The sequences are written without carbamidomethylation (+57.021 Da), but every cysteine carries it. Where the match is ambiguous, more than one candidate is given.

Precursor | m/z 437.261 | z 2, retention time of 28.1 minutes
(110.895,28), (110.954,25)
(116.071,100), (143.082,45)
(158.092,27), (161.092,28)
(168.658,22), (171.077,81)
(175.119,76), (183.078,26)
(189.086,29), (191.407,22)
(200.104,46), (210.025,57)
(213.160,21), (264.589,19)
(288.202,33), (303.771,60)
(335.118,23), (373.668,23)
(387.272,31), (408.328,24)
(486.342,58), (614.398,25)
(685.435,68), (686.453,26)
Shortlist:
- STAQVVLR [confident, 99%]
Molecular formula: C37H68N12O12
Explained intensity: 51%
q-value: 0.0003
Order not fixed by the main ion series: S1-T2
Peak identities: 175.119 = y1, 288.202 = y2, 387.272 = y3, 486.342 = y4, 614.398 = y5, 685.435 = y6, 189.086 = b2, 158.092 = y1-NH3, 171.077 = b2-H2O, 161.092 = a2, 200.104 = internal AQ, 213.160 = internal VL

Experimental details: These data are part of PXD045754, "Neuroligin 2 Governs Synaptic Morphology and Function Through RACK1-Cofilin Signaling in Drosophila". Source organism: Drosophila melanogaster. Sample conditions: extract: affinity pull-down. The digesting enzyme was trypsin. Run on Q Exactive, fragmented with HCD.